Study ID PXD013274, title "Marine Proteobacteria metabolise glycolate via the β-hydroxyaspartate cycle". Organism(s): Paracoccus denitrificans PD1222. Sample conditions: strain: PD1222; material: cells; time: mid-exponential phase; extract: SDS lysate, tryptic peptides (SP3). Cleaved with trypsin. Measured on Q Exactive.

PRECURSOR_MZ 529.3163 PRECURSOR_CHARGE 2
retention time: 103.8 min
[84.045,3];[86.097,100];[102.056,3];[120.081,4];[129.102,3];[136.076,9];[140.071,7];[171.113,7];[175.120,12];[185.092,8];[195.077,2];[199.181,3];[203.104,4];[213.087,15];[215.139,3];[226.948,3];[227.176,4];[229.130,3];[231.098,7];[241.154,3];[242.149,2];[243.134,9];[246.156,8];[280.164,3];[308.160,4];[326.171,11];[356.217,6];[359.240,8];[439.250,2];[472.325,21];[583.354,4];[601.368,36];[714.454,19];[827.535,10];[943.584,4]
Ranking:
1. ETLLELIAR - 99%
PTMs: none
Precursor error: +0.1 ppm
Share of listed intensity explained: 83%
Precursor neutral mass: 1056.618 Da
Fragment annotation: [(84.045, "immonium E-H2O"), (86.097, "immonium L/I"), (102.056, "a1"), (175.120, "y1"), (199.181, "internal LL-CO"), (203.104, "a2"), (213.087, "b2-H2O"), (215.139, "internal TL"), (227.176, "internal LL"), (229.130, "y2-NH3"), (231.098, "b2"), (243.134, "internal LE"), (246.156, "y2"), (326.171, "b3-H2O"), (356.217, "internal LLE"), (359.240, "y3"), (439.250, "b4-H2O"), (472.325, "y4"), (583.354, "y5-H2O"), (601.368, "y5"), (714.454, "y6"), (827.535, "y7")]